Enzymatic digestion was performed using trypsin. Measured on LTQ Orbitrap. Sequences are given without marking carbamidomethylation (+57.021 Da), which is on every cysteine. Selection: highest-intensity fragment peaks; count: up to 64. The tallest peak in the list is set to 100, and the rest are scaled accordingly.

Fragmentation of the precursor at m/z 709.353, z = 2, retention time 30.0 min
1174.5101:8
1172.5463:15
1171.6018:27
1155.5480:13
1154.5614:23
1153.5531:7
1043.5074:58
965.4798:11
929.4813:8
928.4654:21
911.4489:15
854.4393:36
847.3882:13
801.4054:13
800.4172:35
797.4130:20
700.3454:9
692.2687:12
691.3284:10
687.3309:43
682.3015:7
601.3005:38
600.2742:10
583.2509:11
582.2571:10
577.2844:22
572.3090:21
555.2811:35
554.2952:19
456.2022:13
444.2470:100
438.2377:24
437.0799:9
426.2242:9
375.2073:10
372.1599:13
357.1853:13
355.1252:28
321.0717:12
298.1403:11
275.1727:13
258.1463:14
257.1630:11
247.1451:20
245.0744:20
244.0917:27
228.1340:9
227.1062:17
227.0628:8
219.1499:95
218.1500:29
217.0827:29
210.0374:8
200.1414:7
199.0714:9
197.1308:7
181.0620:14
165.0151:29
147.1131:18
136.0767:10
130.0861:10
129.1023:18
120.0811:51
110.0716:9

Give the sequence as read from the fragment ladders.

Precursor m/z = 709.353, charge = 2+, neutral mass = 1416.691 Da.

y ions, from the C-terminus, starting at water plus a proton (19.018):
y1 147.1131: +128.0953 = K
y2 218.1500: +71.0369 = A
y4 444.2470: +226.0970 = possibly E + P (order not shown)
y5 572.3090: +128.0620 = Q
y6 687.3309: +115.0219 = D
y7 800.4172: +113.0863 = L/I
y8 928.4654: +128.0482 = Q
y9 1043.5074: +115.0420 = D
What is left from the last y ion to MH+: 374.19 = an open gap

b series | from N-terminus | start H+ (1.007):
b2 247.1451: +246.1378 = possibly F + V (order not shown)
b3 375.2073: +128.0622 = Q

Together the steps give [246.1378]QDQLDQ[226.0970]AK, with each open stretch written as its mass. Leu and Ile weigh the same, so both are written L.

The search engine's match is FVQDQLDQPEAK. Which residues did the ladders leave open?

Gap 246.1378 -> FV (246.137)
Gap 226.0970 -> PE (226.095)
Peptide mass: 1416.689 Da (calculated).

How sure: firm
Peak annotations:
F immonium 120.0811
y1-H2O 129.1023
y1-NH3 130.0861
y1 147.1131
y2-H2O 200.1414
y2 218.1500
a2 219.1499
int(VQ) 228.1340
int(QD) 244.0917
b2 247.1451
int(PEA) 298.1403
b3-H2O 357.1853
b3 375.2073
y4 444.2470
y5-H2O 554.2952
y5-NH3 555.2811
y5 572.3090
y10-H2O²⁺ 577.2844
b5-H2O 600.2742
y6 687.3309
parent-H2O²⁺ 700.3454
y7 800.4172
y8-NH3 911.4489
y8 928.4654
y9 1043.5074
y10-H2O 1153.5531